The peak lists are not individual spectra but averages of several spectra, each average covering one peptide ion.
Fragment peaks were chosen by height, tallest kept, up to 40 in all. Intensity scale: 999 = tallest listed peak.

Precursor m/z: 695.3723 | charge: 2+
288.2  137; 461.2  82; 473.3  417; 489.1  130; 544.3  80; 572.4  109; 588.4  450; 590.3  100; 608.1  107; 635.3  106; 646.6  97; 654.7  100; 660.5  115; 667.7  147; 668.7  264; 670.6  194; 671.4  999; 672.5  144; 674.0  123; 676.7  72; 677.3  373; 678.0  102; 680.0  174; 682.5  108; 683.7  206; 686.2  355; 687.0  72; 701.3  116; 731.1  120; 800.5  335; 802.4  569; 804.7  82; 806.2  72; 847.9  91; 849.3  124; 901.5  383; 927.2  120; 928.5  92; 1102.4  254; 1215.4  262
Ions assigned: 671.4: b6-18, 802.4: b7, 588.4: y5, 473.3: y4, 901.5: y8, 686.2: parent-18^2+, 800.5: y7, 1215.4: b11, 1102.4: b10, 672.5: b6-18 M+1, 288.2: y2, 489.1: b4, 701.3: y6, 572.4: b5-18, 590.3: b5, 461.2: a4
Call: Q[-17.0265]TLYTVLDNALR
Probability correct: 99%
Elemental formula: C62H100N16O20; Monoisotopic mass: 1388.7300 Da; Backbone bonds with an ion: 7 of 11; Residues whose order the peaks leave open: Q1-Y4, N9-A10

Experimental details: The sample is from Schizosaccharomyces pombe. Dissociation method: CID. MS2 resolution: low (0.5 m/z tolerance).